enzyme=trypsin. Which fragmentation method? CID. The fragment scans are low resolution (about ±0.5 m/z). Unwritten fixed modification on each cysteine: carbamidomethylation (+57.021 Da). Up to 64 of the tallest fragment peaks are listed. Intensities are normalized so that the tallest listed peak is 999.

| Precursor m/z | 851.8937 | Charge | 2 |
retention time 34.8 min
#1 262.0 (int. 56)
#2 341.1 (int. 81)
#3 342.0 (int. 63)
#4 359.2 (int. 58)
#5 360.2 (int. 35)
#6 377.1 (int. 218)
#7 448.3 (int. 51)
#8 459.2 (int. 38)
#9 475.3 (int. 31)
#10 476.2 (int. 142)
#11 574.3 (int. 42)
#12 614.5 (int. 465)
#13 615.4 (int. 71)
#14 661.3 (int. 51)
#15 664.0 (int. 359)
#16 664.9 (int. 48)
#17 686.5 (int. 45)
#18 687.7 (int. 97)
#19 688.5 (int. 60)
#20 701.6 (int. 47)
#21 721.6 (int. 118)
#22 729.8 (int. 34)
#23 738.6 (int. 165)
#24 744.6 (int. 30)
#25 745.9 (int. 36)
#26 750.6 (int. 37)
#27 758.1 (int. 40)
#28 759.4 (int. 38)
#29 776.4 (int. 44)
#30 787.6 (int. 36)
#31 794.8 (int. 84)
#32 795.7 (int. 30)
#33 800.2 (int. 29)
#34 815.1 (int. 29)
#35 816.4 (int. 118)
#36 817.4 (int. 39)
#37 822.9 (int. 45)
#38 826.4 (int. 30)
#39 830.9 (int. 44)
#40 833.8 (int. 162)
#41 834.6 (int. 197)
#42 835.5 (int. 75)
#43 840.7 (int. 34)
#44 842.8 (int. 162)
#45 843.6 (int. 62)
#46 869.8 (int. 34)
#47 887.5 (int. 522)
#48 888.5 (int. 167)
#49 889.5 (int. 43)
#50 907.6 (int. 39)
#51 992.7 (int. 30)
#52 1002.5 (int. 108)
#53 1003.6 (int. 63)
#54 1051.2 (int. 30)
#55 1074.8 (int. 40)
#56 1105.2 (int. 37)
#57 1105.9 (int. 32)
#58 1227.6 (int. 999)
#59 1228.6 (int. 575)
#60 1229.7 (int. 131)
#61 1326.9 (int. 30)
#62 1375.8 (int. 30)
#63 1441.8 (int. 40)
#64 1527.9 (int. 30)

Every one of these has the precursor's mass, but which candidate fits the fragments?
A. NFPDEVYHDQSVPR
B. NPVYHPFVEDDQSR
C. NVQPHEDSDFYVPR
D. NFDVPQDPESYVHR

D, sequence NFDVPQDPESYVHR. Match counts for b and y ions: 9 for A, 7 for B, 3 for C and 16 for D.

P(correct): 99%
Marked peaks:
1227.6  y10
1228.6  y10 M+1
887.5  y7
614.5  y10(2+)
664.0  y11(2+)
377.1  b3
888.5  y7 M+1
842.8  precursor-H2O(2+)
476.2  b4
816.4  b7
721.6  y12(2+)
1002.5  y8
794.8  y13(2+)
1003.6  y8 M+1
359.2  b3-H2O
262.0  b2
661.3  y5
448.3  a4
574.3  y4
1441.8  y12
817.4  b7 M+1
459.2  b4-NH3